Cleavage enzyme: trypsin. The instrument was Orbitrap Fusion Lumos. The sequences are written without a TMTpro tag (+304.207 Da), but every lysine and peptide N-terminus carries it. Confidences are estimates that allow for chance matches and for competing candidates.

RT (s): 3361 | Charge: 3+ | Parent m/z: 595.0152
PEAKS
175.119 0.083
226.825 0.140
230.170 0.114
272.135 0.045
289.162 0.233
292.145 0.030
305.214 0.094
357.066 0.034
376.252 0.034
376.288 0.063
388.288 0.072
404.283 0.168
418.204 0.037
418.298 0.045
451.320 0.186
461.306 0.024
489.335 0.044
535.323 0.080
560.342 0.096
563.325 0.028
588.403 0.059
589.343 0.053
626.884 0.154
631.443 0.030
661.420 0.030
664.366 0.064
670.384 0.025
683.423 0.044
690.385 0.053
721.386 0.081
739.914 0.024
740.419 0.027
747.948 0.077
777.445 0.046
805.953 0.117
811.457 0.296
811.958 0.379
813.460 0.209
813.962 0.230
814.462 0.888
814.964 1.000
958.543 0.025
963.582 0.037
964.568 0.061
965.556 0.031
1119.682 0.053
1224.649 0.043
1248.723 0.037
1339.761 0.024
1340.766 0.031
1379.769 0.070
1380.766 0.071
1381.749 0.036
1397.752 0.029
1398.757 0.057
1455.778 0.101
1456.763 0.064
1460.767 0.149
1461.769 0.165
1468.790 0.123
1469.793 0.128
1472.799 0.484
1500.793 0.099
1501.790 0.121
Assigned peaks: 175.119 is y(1) +R; 289.162 is y(2) +N; 418.204 is y(3) +E; 963.582 is y(5) +KL; 1119.682 is y(7) +GV; 560.342 is y(7)++; 1248.723 is y(8) +E; 1379.769 is y(9) +M; 690.385 is y(9)++; 404.283 is b(1) +V; 535.323 is b(2) +M; 664.366 is b(3) +E; 721.386 is b(4) +G; 626.884 is b(6)++ +VK; 683.423 is b(7)++ +L; 747.948 is b(8)++ +E; 272.135 is y(2)-NH3; 376.288 is a(1); 589.343 is p-NH3+++; 305.214 is tag ion; 1380.766 is y(9) M+1
Best candidate: VMEGVKLENR (99%)
Molecular formula: C65[13C]14H137N17[15N]4O22S | Calculated mass: 1782.0319 Da | Share of listed intensity explained: 22% | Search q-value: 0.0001